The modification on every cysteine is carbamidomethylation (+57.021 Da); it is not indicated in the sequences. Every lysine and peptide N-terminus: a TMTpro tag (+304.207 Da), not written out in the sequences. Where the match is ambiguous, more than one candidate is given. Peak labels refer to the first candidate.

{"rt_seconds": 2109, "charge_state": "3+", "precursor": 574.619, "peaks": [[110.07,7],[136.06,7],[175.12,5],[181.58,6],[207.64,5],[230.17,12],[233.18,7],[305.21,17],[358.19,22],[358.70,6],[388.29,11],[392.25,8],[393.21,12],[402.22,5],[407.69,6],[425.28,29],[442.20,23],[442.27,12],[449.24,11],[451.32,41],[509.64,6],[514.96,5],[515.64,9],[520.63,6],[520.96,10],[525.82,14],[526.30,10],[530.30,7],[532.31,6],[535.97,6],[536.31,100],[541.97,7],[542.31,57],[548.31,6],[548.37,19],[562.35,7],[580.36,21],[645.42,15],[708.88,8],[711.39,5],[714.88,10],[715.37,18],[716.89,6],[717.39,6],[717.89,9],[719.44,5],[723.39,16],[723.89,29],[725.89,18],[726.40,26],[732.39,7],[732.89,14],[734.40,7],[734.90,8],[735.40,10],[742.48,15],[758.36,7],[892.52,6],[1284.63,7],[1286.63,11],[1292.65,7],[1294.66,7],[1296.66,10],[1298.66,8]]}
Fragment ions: 110.07 = H immonium | 305.21 = whole tag | 358.19 = b4 2+ | 442.27 = b1 | 449.24 = b6-H3PO4 2+ | 451.32 = y1 | 562.35 = y2-H2O | 580.36 = y2 | 715.37 = b4
First choice: HTGDIS[+79.9663]M[+15.9949]EK, secure
Mods: phosphorylation on S6 and oxidation on M7 | Chemical formula: C57[13C]14H119N14[15N]4O26PS | Share of listed intensity explained: 19% | Bonds covered: 4 of 8 | From protein: Serine/threonine-protein kinase N1 (Pkn1, P70268) | Species: Mus musculus | Precursor neutral mass: 1720.835 Da | Order not shown by the fragments: T2-D4, I5-M7

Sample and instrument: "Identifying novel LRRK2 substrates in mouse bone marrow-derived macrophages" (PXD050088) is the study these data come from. The sample analysed here came from Mus musculus. The sample: material: bone marrow-derived macrophages. enzyme=trypsin. MS/MS on Orbitrap Eclipse, fragmentation by HCD.